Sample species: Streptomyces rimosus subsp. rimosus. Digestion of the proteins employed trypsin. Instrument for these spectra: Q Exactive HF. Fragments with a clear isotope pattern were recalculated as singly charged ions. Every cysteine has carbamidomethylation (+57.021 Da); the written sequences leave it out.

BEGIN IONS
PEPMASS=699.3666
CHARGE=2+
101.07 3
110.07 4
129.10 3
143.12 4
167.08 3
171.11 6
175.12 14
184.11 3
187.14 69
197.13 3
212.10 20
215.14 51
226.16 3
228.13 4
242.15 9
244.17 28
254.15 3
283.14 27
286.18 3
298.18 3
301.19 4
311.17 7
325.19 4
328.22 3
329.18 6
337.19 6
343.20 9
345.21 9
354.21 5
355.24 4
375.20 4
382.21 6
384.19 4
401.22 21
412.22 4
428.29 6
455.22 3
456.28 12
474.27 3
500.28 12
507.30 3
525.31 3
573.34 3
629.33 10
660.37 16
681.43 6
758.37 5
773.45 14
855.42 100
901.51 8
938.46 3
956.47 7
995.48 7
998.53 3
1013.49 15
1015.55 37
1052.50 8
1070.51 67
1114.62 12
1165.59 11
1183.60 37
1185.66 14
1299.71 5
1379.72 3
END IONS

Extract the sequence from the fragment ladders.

The precursor appears at m/z 699.3666 with charge 2+; its neutral mass is 1396.719 Da.

The y series goes from the C-terminus, and its starting value is water plus a proton (19.018):
y1 175.12: +156.10 = R
y3 401.22: +226.10 = maybe E + P; order not shown
y4 500.28: +99.06 = V
y5 629.33: +129.05 = E
y6 758.37: +129.04 = E
y7 855.42: +97.05 = P
y8 956.47: +101.05 = T
y9 1013.49: +57.02 = G
y10 1070.51: +57.02 = G
y11 1183.60: +113.09 = L/I
MH+ exceeds the last y ion by 214.13, corresponding to maybe L/I + T; order not shown

b ions, from the N-terminus, starting at a proton (1.007):
b2 215.14: +214.13 = maybe L/I + T; order not shown
b3 328.22: +113.08 = L/I

The steps fix (214.13 Da)LGGTPEEV(226.10 Da)R, where a mass stands for residues that they leave open. Read L as L or I.

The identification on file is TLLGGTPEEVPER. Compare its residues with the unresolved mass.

214.13: TL, 214.132 by calculation
226.10: PE, 226.095 by calculation
The whole peptide comes to 1396.720 Da, against 1396.719 measured.

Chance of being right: 0.99
Ion assignments:
y1: 175.12
y3: 401.22
y4: 500.28
y5: 629.33
y6: 758.37
y7: 855.42
y8: 956.47
y9: 1013.49
y10: 1070.51
y11: 1183.60
b2: 215.14
b3: 328.22
y3-NH3: 384.19
y8-H2O: 938.46
y9-H2O: 995.48
y10-H2O: 1052.50
y11-H2O: 1165.59
b2-H2O: 197.13
b6-H2O: 525.31
a2: 187.14
int LG-CO: 143.12
int LG: 171.11
int LGG: 228.13
int LGGT: 329.18
int PEEV: 455.22